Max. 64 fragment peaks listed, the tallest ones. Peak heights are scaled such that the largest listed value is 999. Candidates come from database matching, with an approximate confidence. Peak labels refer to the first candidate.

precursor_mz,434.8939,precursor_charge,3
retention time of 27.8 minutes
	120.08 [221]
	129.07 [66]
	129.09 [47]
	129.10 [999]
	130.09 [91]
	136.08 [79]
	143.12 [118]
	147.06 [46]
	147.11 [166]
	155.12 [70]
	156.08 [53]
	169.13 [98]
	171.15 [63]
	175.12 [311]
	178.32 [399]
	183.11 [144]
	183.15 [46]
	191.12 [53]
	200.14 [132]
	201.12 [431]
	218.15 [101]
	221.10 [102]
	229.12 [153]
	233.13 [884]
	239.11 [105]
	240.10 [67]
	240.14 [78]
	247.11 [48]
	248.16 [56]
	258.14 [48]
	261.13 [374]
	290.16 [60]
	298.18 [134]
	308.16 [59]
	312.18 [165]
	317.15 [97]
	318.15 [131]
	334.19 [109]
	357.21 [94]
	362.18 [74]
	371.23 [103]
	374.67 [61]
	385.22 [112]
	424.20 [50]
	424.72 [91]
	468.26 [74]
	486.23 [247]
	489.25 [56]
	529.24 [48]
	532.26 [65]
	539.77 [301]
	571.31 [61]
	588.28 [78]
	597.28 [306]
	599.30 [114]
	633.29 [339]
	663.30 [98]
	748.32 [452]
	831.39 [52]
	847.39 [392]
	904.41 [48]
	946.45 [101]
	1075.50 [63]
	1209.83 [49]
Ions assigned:
y1 +R 175.12
y2 +H 312.18
y3 +C[Propionamide] 486.23
y4 +F 633.29
y4^2+ 317.15
y5 +D 748.32
y5^2+ 374.67
y6 +V 847.39
y6^2+ 424.20
y7 +V 946.45
y8 +E 1075.50
b3 +VKE 357.21
y8-18^2+ 529.24
Imm-F 120.08
Likeliest peptide: VKEVVDFC[Propionamide]HR
Conf.: 99%
Other possibilities: none
Formula: C57H91N17O16S
Calculated monoisotopic mass: 1301.6550 Da
Precursor mass error: +3.7 ppm
Cleavages seen: 8 of 9
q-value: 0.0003
Observed mass: 1301.660 Da

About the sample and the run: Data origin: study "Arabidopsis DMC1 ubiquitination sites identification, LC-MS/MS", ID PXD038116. Recorded for this sample: organism: Arabidopsis thaliana; material: recombinant DMC1 protein purified from Escherichia coli; treatment: in vitro ubiquitination assay. For digestion, trypsin was used. Data acquired on Orbitrap Fusion Lumos.